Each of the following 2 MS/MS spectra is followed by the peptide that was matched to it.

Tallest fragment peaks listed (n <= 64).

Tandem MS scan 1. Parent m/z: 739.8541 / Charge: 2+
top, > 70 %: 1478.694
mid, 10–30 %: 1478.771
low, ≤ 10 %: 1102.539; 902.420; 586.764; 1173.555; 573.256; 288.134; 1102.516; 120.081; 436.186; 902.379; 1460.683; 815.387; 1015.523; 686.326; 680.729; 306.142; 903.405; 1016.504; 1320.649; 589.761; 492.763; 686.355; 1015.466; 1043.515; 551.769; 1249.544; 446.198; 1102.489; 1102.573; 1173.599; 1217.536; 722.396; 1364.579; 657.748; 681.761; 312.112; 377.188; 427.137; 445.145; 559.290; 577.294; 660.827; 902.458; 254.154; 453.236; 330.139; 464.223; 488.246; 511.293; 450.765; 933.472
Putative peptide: GTFASLSELHC[+71.0371]DK
Posterior probability: 90%
Observed mass: 1477.694 Da
Ion assignments:
y3 +C[+71.0371]DK: 436.186
y4 +H: 573.256
y5 +L: 686.326
y6 +E: 815.387
y7 +S: 902.420
y9 +SL: 1102.516
y9++: 551.769
y10 +A: 1173.555
y11 +F: 1320.649
y11++: 660.827
b3 +GTF: 306.142
b4 +A: 377.188
b5 +S: 464.223
b6 +L: 577.294
b10: 1043.515
b3-H2O: 288.134
b5-H2O: 446.198
b6-H2O: 559.290
immonium F: 120.081

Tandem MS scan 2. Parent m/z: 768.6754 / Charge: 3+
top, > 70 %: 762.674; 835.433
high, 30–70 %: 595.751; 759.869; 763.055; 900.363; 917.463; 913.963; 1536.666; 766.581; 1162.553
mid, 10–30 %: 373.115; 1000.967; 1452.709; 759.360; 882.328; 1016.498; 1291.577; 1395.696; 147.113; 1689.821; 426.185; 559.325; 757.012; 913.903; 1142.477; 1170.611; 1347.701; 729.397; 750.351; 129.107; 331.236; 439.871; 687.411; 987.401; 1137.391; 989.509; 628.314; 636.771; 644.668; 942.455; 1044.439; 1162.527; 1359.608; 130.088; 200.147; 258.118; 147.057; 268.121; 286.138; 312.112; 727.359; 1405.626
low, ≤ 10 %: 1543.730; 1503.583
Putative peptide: EC[+71.0371]C[+71.0371]HGDLLEC[+71.0371]ADDRAELAK
Posterior probability: 90%
Observed mass: 2303.004 Da
Ion assignments:
y1 +K: 147.113
y3 +LA: 331.236
y6 +RAE: 687.411
y8 +DD: 917.463
y10 +C[+71.0371]A: 1162.553
y11 +E: 1291.577
y15: 1689.821
y17++ +C[+71.0371]H: 1000.967
b9: 1142.477
b16++: 987.401
y1-NH3: 130.088
b7-H2O: 882.328
prec-H2O+++: 762.674

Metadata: Organism of origin: Mus musculus. The sample: strain: C57BL/6J; material: periodontal ligament, mesial side (compression); treatment: orthodontic tooth movement (Ni-Ti coil spring, 25 gf); time: 14 days. enzyme=trypsin. Data were collected on TripleTOF 5600.